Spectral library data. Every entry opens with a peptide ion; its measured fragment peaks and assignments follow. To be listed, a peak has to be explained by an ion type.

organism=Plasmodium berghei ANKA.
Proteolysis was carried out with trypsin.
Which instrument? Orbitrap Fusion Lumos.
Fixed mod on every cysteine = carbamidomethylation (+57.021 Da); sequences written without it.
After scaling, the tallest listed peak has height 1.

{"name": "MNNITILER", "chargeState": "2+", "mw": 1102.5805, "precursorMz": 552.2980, "m_z": [104.053, 175.119, 246.091, 360.136, 417.247, 530.334, 631.380, 744.466, 858.507, 972.552], "abundance": [0.50, 0.17, 0.45, 0.33, 0.26, 0.22, 1.00, 0.44, 0.59, 0.25], "ann": ["immonium M", "y1+", "b2+", "b3+", "y3+", "y4+", "y5+", "y6+", "y7+", "y8+"]}
P(correct): 0.99

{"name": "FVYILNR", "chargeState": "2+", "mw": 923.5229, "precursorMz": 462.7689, "m_z": [120.081, 136.076, 175.119, 219.150, 247.145, 272.136, 289.164, 341.221, 402.247, 515.332, 678.395, 777.462], "abundance": [0.65, 0.22, 0.07, 0.59, 0.10, 0.07, 0.05, 0.04, 0.17, 0.23, 1.00, 0.08], "ann": ["immonium F", "immonium Y", "y1+", "a2+", "b2+", "y2-NH3+", "y2+", "internal-ILN", "y3+", "y4+", "y5+", "y6+"]}
P(correct): 0.99

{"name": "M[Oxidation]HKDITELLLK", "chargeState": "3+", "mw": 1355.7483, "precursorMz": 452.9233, "m_z": [129.102, 130.086, 147.113, 197.129, 199.181, 215.139, 221.104, 227.176, 231.099, 243.135, 260.197, 264.617, 285.102, 344.184, 356.222, 373.283, 464.224, 486.367, 492.747, 528.225, 597.399, 615.410, 641.310, 716.459], "abundance": [0.88, 0.58, 1.00, 0.19, 0.43, 0.18, 0.32, 0.17, 0.21, 0.25, 0.73, 0.18, 0.25, 0.40, 0.18, 0.49, 0.16, 0.62, 0.31, 0.57, 0.15, 0.45, 0.18, 0.62], "ann": ["y1-H2O+", "y1-NH3+", "y1+", "internal-IT-H2O", "internal-LL-CO", "internal-IT", "b2-CH4SO+", "internal-LL", "internal-TE", "internal-EL", "y2+", "b4++", "b2+", "internal-ITE", "internal-ELL", "y3+", "b4-CH4SO+", "y4+", "b8++", "b4+", "y5-H2O+", "y5+", "b5+", "y6+"]}
P(correct): 0.99